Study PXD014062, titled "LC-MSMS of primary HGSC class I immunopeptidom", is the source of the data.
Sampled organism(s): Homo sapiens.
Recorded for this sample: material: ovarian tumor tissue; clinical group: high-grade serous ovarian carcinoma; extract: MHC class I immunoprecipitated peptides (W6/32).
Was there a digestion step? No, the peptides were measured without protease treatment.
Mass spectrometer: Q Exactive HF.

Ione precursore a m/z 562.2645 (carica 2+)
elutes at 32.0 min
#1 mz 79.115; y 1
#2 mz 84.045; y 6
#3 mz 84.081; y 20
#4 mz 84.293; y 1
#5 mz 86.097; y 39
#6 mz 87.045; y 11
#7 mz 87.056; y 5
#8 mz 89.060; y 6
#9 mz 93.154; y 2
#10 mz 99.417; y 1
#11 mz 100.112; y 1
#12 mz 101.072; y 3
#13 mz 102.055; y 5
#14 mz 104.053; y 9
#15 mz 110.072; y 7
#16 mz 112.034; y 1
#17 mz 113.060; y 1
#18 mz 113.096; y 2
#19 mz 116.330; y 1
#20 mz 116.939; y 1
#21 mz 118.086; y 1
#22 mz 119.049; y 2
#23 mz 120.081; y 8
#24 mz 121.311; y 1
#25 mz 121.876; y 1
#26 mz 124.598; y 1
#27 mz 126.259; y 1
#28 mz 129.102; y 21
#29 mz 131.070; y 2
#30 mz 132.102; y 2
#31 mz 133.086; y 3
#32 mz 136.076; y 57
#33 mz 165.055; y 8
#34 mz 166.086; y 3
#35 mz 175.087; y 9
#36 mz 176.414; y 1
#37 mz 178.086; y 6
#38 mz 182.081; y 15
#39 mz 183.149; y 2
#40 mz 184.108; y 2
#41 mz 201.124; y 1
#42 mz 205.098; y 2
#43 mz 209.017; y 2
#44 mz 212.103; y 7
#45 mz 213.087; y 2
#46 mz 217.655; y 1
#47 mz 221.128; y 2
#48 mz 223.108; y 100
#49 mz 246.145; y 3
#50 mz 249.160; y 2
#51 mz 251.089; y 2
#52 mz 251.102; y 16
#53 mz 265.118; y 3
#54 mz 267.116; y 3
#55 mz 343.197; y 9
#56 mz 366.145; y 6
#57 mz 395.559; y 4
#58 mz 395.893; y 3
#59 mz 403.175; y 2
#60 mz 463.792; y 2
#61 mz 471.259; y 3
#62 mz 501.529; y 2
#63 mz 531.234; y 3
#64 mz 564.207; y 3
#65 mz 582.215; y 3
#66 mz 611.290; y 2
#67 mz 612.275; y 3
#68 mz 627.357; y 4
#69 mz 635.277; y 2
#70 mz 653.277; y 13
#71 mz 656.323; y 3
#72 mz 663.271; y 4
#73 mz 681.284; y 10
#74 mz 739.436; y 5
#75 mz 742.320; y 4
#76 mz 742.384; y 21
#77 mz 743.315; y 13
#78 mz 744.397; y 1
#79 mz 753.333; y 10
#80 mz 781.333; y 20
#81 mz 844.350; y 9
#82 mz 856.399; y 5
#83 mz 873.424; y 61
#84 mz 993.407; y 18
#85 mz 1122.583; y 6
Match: SYMDRQPNL (prob. 99%)
Modified residues: none | Elemental formula: C47H74N14O16S | Monoisotopic mass: 1122.5128 Da | Explained intensity: 59% | Bond coverage: 7 of 8 | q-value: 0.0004 | Source protein: Antigen peptide transporter 2 (TAP2, Q03519) | Precursor neutral mass: 1122.514 Da
Peak labels: 84.045: imm Q-NH3; 86.097: imm L/I; 87.056: imm N; 101.072: imm Q; 104.053: imm M; 132.102: y1; 136.076: imm Y; 184.108: PN-CO internal; 212.103: PN internal; 223.108: a2; 246.145: y2; 251.102: b2; 343.197: y3; 403.175: MDR internal; 471.259: y4; 531.234: MDRQ internal; 627.357: y5; 653.277: b5; 742.384: y6; 753.333: a6; 781.333: b6; 856.399: y7-NH3; 873.424: y7